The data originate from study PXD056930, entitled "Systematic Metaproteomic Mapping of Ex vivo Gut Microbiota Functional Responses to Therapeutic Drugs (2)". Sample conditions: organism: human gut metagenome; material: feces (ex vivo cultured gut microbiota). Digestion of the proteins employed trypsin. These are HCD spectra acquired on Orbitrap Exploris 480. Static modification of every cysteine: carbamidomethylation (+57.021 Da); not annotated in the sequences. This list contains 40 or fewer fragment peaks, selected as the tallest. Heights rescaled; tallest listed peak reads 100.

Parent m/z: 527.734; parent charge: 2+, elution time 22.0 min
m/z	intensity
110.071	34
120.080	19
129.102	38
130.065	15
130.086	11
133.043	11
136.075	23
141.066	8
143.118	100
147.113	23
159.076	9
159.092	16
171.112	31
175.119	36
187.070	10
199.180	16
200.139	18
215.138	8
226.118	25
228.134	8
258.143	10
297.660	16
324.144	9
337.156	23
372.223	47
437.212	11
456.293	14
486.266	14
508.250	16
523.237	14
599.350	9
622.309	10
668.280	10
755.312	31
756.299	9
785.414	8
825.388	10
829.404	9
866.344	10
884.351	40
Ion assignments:
m/z 175.119: y1 +R
m/z 437.212: y3 +FD
m/z 508.250: y4 +A
m/z 668.280: y5 +C
m/z 755.312: y6 +S
m/z 884.351: y7 +E
m/z 171.112: b2 +GI
m/z 866.344: y7-H2O
m/z 143.118: a2
m/z 120.080: immonium F
m/z 133.043: immonium C(cam)
Candidate peptides:
* GIESCAFDR [0.99]
PTMs: only the fixed ones | Formula: C43H67N13O16S | Calculated monoisotopic mass: 1053.4549 Da | Share of listed intensity explained: 40% | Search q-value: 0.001 | Precursor neutral mass: 1053.453 Da | Termini: one end was not made by the enzyme